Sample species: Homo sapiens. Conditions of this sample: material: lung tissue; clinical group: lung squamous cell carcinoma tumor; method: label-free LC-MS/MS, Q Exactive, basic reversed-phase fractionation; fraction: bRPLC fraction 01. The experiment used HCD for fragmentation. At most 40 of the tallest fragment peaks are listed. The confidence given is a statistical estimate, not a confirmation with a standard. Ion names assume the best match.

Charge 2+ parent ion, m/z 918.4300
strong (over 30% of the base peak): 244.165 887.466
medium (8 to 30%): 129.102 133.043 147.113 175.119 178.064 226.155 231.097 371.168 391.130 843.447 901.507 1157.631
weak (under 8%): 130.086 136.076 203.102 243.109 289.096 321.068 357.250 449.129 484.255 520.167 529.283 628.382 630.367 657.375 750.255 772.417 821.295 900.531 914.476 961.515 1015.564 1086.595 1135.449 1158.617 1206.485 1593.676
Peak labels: 129.102 -> y1-H2O; 130.086 -> y1-NH3; 133.043 -> immonium C(cam); 147.113 -> y1; 203.102 -> a2; 226.155 -> y2-H2O; 231.097 -> b2; 244.165 -> y2; 289.096 -> internal C[+57.0215]Q; 321.068 -> internal C[+57.0215]C[+57.0215]; 357.250 -> y3; 391.130 -> b3; 449.129 -> internal C[+57.0215]C[+57.0215]Q; 520.167 -> internal C[+57.0215]C[+57.0215]QA; 630.367 -> y5; 750.255 -> b6; 821.295 -> b7; 900.531 -> y8; 1015.564 -> y9; 1086.595 -> y10; 1135.449 -> b10; 1157.631 -> y11; 1206.485 -> b11
First choice: TEC[+57.0215]C[+57.0215]QAADKAAC[+57.0215]LLPK
Probability: 0.99
Formula: C74H126N22O26S3; Backbone bonds with an ion: 11 of 15; Protein match: Albumin (ALB, P02768); Position in protein: 190-205; Protein's organism: Homo sapiens; Residues the ladder does not order: T1-E2, C4-Q5, K9-A10, C12-L13